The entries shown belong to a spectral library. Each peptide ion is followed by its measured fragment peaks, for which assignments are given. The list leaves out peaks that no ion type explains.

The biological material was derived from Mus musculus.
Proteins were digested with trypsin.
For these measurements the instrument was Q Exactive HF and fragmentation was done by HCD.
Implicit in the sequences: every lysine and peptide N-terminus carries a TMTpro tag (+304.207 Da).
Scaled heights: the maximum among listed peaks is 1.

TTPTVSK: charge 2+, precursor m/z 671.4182
- 199.11: 0.04 TP internal
- 305.21: 0.21 intact tag
- 378.27: 0.11 a1
- 406.26: 0.61 b1
- 451.32: 0.28 y1
- 479.32: 0.12 a2
- 489.30: 0.14 b2-H2O
- 507.31: 0.62 b2
- 538.35: 0.67 y2
- 637.42: 0.24 y3
- 662.42: 0.05 precursor-H2O(2+)
- 677.42: 0.06 a4
- 687.40: 0.07 b4-H2O
- 705.41: 0.29 b4
- 738.47: 0.09 y4
- 776.49: 0.12 a5
- 786.47: 0.09 b5-H2O
- 804.48: 0.29 b5
- 817.51: 0.06 y5-H2O
- 835.52: 1.00 y5
- 873.50: 0.03 b6-H2O
- 891.51: 0.14 b6
- 918.56: 0.03 y6-H2O
- 936.57: 0.27 y6
Conf.: high, 99%